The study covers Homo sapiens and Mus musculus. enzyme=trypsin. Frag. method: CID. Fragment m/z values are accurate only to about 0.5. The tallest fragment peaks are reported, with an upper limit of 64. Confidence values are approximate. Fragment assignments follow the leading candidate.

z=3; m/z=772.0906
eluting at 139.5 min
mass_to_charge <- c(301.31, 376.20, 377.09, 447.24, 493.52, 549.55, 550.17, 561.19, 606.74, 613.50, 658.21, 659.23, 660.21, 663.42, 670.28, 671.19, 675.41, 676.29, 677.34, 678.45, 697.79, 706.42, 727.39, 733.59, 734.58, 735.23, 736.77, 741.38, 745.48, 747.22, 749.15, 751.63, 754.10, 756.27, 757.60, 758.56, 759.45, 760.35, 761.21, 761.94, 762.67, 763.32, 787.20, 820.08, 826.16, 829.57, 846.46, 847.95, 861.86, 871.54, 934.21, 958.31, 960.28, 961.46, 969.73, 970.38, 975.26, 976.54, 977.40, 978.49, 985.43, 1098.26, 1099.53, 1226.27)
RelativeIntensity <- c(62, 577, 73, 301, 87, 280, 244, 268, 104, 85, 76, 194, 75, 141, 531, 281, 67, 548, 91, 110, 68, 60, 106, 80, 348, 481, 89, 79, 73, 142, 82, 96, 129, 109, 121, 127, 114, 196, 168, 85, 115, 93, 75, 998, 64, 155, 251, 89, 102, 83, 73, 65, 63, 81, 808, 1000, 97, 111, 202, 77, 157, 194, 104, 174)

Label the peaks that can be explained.
b1 = 301.31, y1 = 376.20, y1 M+1 = 377.09, y2 = 447.24, b8(2+) = 550.17, y3 = 561.19, y4-H2O = 658.21, b10(2+) = 670.28, y4 = 676.29, y4 M+1 = 677.34, b5 = 727.39, b11(2+) = 735.23, b13(2+) = 820.08, y6 = 846.46, b16(2+) = 970.38, b7 = 985.43

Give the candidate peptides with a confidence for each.
[TMT6plex]-APELSEEIQLEAVDNAK[TMT6plex]
Match probability: 99%

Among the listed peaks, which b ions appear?
b1, b5, b7, b8, b10, b11, b13 and b16.

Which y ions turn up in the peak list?
y1, y2, y3, y4 and y6.